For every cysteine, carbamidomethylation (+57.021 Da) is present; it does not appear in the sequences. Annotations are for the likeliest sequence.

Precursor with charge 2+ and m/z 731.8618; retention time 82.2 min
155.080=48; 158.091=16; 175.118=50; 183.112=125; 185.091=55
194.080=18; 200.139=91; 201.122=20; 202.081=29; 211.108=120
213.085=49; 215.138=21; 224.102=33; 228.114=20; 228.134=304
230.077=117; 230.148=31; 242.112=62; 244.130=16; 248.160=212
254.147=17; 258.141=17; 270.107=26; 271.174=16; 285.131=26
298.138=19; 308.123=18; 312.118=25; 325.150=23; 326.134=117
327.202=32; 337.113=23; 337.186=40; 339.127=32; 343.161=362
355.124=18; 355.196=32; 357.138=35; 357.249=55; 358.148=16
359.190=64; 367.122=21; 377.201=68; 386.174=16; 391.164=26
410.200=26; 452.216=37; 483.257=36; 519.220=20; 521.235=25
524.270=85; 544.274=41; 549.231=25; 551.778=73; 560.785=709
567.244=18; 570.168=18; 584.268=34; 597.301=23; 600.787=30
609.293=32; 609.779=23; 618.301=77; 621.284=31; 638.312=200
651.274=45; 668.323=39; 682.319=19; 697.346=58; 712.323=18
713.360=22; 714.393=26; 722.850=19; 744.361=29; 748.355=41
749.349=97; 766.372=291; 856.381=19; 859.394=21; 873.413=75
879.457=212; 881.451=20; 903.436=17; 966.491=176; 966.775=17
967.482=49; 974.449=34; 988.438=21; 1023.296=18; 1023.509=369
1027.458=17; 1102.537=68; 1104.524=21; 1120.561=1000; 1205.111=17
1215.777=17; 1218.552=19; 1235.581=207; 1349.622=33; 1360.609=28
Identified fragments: y10 = 1120.561, y10^2+ = 560.785, y9 = 1023.509, b3 = 343.161, b2 = 228.134, y6 = 766.372, y2 = 248.160, y7 = 879.457, y11 = 1235.581, y5 = 638.312, y8 = 966.491, int SI-18 = 183.112, b2-17 = 211.108, b3-17 = 326.134, int ND = 230.077, y6-17 = 749.349, a2 = 200.139, y4 = 524.270, y11^2+ = 618.301, y10-18^2+ = 551.778, y3 = 377.201, y3-18 = 359.190, int PGS = 242.112, b7 = 697.346, int DP-28 = 185.091, int DP = 213.085, int PG = 155.080, y6-18 = 748.355, int PGSIQ = 483.257, int DPGS = 357.138, b6 = 584.268, int PGS-18 = 224.102, y12 = 1349.622, int PGSI = 355.196, y11-18^2+ = 609.293, y2-18 = 230.148, y5-17 = 621.284, int ND-28 = 202.081, int DPG = 270.107, int NFE = 391.164, b3-18 = 325.150, y11-17^2+ = 609.779, int PGSIQN = 597.301, int SI = 201.122, int QNFE = 519.220, y11-17 = 1218.552, parent-18^2+ = 722.850, b6-17 = 567.244
Proposed sequence: LNDPGSIQNFETK, 99%
Formula: C63H99N17O23 | Calculated mass: 1461.7100 Da | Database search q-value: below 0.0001 | Protein match: Outer membrane efflux protein (aq_699, O66918) | Location: 94-106 | Taxon: Aquifex aeolicus | Residues the ladder does not order: T12-K13

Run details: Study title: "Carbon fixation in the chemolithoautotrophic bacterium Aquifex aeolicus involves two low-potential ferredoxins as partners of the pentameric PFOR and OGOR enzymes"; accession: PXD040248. The sample was obtained from Aquifex aeolicus. Recorded for this sample: strain: VF5; material: cells; medium: SME mineral medium with thiosulfate under H2/CO2; time: late exponential phase; extract: total protein extract (5% SDS), S-Trap digestion. Proteins were subjected to digestion with trypsin. Run on Q Exactive, fragmented with HCD.